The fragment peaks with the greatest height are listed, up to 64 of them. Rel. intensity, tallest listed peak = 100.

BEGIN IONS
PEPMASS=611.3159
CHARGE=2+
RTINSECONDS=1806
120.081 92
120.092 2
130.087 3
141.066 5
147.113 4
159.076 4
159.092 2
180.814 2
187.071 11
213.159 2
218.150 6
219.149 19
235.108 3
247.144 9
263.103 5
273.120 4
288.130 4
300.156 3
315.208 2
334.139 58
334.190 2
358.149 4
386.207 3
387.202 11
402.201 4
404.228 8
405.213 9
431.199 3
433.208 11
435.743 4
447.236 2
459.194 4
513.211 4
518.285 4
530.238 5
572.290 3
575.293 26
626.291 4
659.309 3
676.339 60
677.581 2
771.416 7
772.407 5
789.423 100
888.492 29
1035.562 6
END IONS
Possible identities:
#1 ADFVLTGNWAK (prob. 99%)
Formula: C57H84N14O16
Calculated monoisotopic mass: 1220.6190 Da
Intensity explained: 90%
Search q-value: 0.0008
Protein match: Phosphoserine aminotransferase (serC, A0A4P9CB50)
Position in protein: 94-104
Protein's organism: Eubacterium maltosivorans
Residues the ladder does not order: A1-D2, G7-N8
Peak assignments: y7 = 789.423, imm F = 120.081, y6 = 676.339, b3 = 334.139, y8 = 888.492, y5 = 575.293, int(FV-CO) = 219.149, b2 = 187.071, b4 = 433.208, y3-NH3 = 387.202, a4 = 405.213, int(FV) = 247.144, y3 = 404.228, y7-H2O = 771.416, y2 = 218.150, y9 = 1035.562, int(DF) = 263.103, int(TGN) = 273.120, y8-H2O²⁺ = 435.743, y1 = 147.113, y9²⁺ = 518.285, a2 = 159.076, int(GNW) = 358.149, y6-NH3 = 659.309, y7-H2O²⁺ = 386.207, y1-NH3 = 130.087, int(DF-CO) = 235.108, int(VL) = 213.159, imm W = 159.092

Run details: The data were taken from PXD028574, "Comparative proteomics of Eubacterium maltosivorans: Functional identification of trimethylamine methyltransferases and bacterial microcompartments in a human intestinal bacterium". Source organism: Eubacterium maltosivorans. The sample: material: cells; medium: basal medium with 2.5 g/L peptone and 2.5 g/L yeast extract; treatment: choline; dose: 20 mM; time: late exponential phase. Proteins were cut into peptides with trypsin. Fragment spectra were generated by HCD and measured on Orbitrap Exploris 480.